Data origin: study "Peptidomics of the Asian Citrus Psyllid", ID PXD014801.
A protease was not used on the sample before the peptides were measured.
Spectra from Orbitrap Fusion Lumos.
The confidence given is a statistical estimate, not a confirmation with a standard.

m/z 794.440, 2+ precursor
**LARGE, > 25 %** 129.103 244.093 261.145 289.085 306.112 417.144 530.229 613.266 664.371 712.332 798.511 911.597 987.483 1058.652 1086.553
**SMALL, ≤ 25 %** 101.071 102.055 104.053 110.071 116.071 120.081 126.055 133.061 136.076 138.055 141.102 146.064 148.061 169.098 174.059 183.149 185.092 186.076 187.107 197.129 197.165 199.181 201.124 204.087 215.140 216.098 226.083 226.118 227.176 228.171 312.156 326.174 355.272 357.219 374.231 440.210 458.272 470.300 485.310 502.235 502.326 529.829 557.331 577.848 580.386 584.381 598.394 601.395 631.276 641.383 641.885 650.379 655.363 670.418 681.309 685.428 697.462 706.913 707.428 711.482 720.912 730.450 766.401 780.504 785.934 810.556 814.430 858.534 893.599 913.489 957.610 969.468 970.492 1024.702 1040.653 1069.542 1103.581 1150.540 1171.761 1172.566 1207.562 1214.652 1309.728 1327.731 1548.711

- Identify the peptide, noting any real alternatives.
  (ac)-MDQITVKEVKILE (secure, 99%)

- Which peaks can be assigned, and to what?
  244.093 internal DQ, 417.144 b3, 1086.553 b9, 664.371 b11++, 261.145 y2, 1058.652 y9, 530.229 b4, 987.483 b8, 613.266 b5-H2O, 712.332 b6-H2O, 289.085 b2, 174.059 b1, 858.534 y7, 631.276 b5, 502.326 y4, 227.176 internal IL, 720.912 b12++, 655.363 b11-H2O++, 1214.652 b10, 199.181 internal IL-CO, 485.310 internal KEVK, 146.064 a1, 1327.731 b11, 957.610 y8, 148.061 y1, 601.395 y5, 502.235 a4, 228.171 internal VK, 101.071 Q immonium, 201.124 internal TV, 641.885 y11-NH3++, 215.140 internal IT, 470.300 y8-H2O++, 969.468 b8-H2O, 104.053 M immonium, 374.231 y3, 785.934 parent-NH3++, 102.055 E immonium, 216.098 internal DQ-CO, 355.272 internal KIL, 529.829 y9++, 1309.728 b11-H2O, 197.129 internal IT-H2O

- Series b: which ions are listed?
  b1, b2, b3, b4, b5, b8, b9, b10, b11 and b12.

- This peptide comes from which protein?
  Spectrin alpha chain (LOC103516242, A0A1S3DD98), residues 1 to 13; the same sequence is also encoded elsewhere (other genes: 1).